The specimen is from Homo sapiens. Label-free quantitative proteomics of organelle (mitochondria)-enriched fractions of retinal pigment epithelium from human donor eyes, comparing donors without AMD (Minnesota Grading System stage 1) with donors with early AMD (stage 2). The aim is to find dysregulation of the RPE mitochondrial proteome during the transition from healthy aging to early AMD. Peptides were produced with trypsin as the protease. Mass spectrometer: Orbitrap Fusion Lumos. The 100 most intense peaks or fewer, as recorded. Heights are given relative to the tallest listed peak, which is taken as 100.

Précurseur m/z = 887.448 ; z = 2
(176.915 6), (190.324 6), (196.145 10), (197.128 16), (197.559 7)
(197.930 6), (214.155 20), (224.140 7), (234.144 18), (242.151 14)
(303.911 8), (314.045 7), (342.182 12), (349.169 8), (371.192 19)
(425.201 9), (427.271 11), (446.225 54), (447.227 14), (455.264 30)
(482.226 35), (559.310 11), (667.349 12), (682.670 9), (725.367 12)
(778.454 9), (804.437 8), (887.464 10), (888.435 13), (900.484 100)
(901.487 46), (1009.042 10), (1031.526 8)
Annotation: a2 = 214.155, b2-H2O = 224.140, y2 = 234.144, b2 = 242.151, internal LMP = 342.182, y3 = 349.169, b3 = 371.192, b4-NH3 = 425.201, y4 = 446.225, y4 M+1 = 447.227, internal PPFI = 455.264, b5-NH3 = 482.226, y5 = 559.310, internal PPFIPD = 667.349, b7-H2O = 725.367, y8 = 900.484, y8 M+1 = 901.487, y9 = 1031.526
Peptide candidates:
1. QLEAGMLMPPFIPDSK	99%
PTMs: none | Formula: C80H128N18O23S2 | Calculated monoisotopic mass: 1772.8841 Da | Cleavages seen: 8 of 15 | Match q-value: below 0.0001 | Protein's organism: Homo sapiens | Observed mass: 1772.881 Da